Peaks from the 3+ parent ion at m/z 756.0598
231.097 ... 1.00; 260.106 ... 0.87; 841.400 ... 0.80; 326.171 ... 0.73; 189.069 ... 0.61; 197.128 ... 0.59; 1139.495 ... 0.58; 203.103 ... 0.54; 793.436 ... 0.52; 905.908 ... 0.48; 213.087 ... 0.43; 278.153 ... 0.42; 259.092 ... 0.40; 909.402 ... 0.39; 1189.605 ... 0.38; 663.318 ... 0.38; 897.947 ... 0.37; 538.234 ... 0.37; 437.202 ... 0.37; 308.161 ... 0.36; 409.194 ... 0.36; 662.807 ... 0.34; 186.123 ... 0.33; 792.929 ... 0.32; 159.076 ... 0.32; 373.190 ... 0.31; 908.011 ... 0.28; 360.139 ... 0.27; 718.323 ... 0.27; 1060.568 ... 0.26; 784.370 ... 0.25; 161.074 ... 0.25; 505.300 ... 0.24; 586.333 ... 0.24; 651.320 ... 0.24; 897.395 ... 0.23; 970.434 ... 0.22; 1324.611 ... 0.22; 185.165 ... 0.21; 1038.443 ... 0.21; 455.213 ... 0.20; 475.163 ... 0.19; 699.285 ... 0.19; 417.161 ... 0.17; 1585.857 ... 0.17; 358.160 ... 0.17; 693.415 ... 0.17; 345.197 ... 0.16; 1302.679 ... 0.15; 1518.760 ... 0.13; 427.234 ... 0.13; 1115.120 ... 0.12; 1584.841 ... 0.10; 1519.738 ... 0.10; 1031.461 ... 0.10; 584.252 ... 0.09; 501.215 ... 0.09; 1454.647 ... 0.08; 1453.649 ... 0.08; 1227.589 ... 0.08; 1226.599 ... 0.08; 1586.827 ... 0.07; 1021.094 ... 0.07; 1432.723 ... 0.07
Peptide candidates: {"GMALVLYSEIEDAQAAVKETK": "fairly high"}
Modified residues: none
Elemental formula: C99H164N24O34S
Error: +0.6 ppm
Share of listed intensity explained: 20%
Backbone bonds with an ion: 9 of 20
Neutral mass: 2265.158 Da
Fragment assignments: y4 (505.300); y10 (1060.568); y11 +E (1189.605); y12 +I (1302.679); y14 +SE (1518.760); y16(2+) +LY (897.947); b2 +GM (189.069); b3 +A (260.106); b4 +L (373.190); a2 (161.074); a4 (345.197)

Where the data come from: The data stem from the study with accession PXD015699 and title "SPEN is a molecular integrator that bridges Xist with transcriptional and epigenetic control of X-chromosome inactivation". Species sampled: Mus musculus. The sample was digested using trypsin. Instrument used: Q Exactive HF-X. Fragmentation used: HCD.